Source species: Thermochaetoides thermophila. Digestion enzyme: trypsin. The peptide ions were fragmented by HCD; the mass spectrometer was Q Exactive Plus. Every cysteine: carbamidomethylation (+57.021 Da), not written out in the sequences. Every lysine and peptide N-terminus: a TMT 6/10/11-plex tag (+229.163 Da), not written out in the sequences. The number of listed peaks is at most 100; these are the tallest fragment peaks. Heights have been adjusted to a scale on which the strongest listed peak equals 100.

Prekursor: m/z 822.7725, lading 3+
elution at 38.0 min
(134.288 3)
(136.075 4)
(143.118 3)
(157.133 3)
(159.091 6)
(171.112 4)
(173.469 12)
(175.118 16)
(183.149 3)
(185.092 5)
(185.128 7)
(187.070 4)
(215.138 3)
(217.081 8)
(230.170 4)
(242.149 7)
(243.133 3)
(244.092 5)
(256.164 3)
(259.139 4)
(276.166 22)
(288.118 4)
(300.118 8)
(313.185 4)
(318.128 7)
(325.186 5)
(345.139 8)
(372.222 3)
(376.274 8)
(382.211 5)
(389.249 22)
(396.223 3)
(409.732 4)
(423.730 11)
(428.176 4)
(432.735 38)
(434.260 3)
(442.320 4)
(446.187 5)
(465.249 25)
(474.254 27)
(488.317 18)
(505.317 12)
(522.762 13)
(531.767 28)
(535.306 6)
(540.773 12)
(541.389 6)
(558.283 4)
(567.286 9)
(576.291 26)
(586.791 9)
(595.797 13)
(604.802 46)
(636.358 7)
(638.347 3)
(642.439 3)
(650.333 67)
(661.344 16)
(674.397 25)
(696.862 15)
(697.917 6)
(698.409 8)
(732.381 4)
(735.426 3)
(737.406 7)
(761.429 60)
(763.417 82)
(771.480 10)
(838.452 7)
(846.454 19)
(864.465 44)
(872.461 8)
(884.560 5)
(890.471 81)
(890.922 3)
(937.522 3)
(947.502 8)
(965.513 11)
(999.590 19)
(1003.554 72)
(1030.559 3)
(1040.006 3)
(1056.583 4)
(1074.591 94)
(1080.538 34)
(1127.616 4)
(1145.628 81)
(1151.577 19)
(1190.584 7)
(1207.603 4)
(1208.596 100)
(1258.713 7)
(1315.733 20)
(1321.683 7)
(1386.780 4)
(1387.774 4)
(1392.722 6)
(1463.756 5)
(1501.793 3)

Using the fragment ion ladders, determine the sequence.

For the precursor at m/z 822.7725 in charge state 3+, the neutral mass is 2465.296 Da.

y ions: C-terminus first, starting mass water plus a proton (19.018):
y1 175.118: +156.100 = R
y2 276.166: +101.048 = T
y3 389.249: +113.083 = L/I
y4 488.317: +99.068 = V
y5 674.397: +186.080 = W
y6 761.429: +87.032 = S
y7 890.471: +129.042 = E
y8 1003.554: +113.083 = L/I
y9 1074.591: +71.037 = A
y10 1145.628: +71.037 = A
y11 1258.713: +113.085 = L/I
y12 1315.733: +57.020 = G
y13 1386.780: +71.047 = A
y14 1501.793: +115.013 = D
Going from the last y ion to the whole peptide (MH+): 964.51 = a stretch that the mass alone does not identify

The b series is read from the N-terminus and starts from a proton (1.007):
b2 434.260: +433.253 = possibly F + G, after taking off the terminal +229.16
b3 535.306: +101.046 = T
b4 650.333: +115.027 = D
b5 763.417: +113.084 = L/I
b6 864.465: +101.048 = T
b7 965.513: +101.048 = T
b8 1080.538: +115.025 = D
b9 1151.577: +71.039 = A
b10 1208.596: +57.019 = G
b11 1321.683: +113.087 = L/I
b12 1392.722: +71.039 = A
b13 1463.756: +71.034 = A

Partial sequence: {433.253}TDLTTDAGLAALESWVLTR. L stands for leucine or isoleucine, which have the same mass.

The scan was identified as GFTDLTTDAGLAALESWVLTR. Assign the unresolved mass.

- [+229.1629]-GF: calculated 433.253, observed 433.253
Peptide mass: 2465.300 Da (calculated).

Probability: 99%
Peaks accounted for:
mz,ion
143.118,internal-GL-CO
157.133,internal-LA-CO
159.091,imm W
171.112,internal-GL
175.118,y1
185.128,internal-LA
187.070,internal-DA
215.138,internal-LT
217.081,internal-TD
230.170,intact tag
242.149,internal-AGL
243.133,internal-LE
244.092,internal-DAG
256.164,internal-LAA
259.139,y2-NH3
276.166,y2
288.118,internal-TDA
300.118,internal-TTD-H2O
313.185,internal-AGLA
318.128,internal-TTD
345.139,internal-TDAG
372.222,y3-NH3
389.249,y3
434.260,b2
488.317,y4
535.306,b3
650.333,b4
674.397,y5
735.426,a5
761.429,y6
763.417,b5
846.454,b6-H2O
864.465,b6
872.461,y7-H2O
890.471,y7
937.522,a7
947.502,b7-H2O
965.513,b7
1003.554,y8
1056.583,y9-H2O
1074.591,y9
1080.538,b8
1127.616,y10-H2O
1145.628,y10
1151.577,b9
1190.584,b10-H2O
1208.596,b10
1258.713,y11
1315.733,y12
1321.683,b11
1386.780,y13
1387.774,y13 M+1
1392.722,b12
1463.756,b13
1501.793,y14